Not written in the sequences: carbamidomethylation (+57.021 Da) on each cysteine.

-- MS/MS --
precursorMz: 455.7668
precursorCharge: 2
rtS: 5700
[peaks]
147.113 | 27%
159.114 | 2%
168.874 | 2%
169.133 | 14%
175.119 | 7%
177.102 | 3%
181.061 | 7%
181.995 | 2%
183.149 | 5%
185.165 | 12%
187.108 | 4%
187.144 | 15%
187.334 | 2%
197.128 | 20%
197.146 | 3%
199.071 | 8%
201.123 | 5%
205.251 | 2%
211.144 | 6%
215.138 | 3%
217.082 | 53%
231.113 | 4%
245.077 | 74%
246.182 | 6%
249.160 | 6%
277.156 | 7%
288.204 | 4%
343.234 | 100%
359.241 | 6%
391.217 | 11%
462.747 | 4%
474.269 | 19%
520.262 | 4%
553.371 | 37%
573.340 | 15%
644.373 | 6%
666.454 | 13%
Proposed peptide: DELPIPVK
Est. probability: 99%
Close rivals: none
Formula: C42H71N9O13 | Error: +2.1 ppm | Intensity explained: 69% | Backbone bonds with an ion: 5 of 7 | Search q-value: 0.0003 | Precursor neutral mass: 909.519 Da | Residues whose order the peaks leave open: D1-E2, P4-I5
Peak annotations: 147.113 is y1, 169.133 is int(PV-CO), 183.149 is int(LP-CO), 197.128 is int(PV), 211.144 is int(LP), 217.082 is a2, 245.077 is b2, 246.182 is y2, 343.234 is y3, 553.371 is y5, 666.454 is y6

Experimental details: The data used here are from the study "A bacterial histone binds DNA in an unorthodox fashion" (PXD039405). The study tests whether the histone-fold protein Bd0055 is an abundant chromatin component in the predatory bacterium Bdellovibrio bacteriovorus. Label-free proteomics was done on whole cell extracts of attack-phase cells and on sucrose-gradient fractions (soluble top fraction versus nucleoid fraction) to measure protein abundance and nucleoid enrichment. This deposit holds whole cell extract runs and top-fraction runs, each in duplicate. Experimental condition: organism: Bdellovibrio bacteriovorus; material: cells; extract: whole cell extract; method: Q Exactive, HCD, 120 min gradient. The proteins underwent trypsin digestion. Peptide fragmentation: HCD.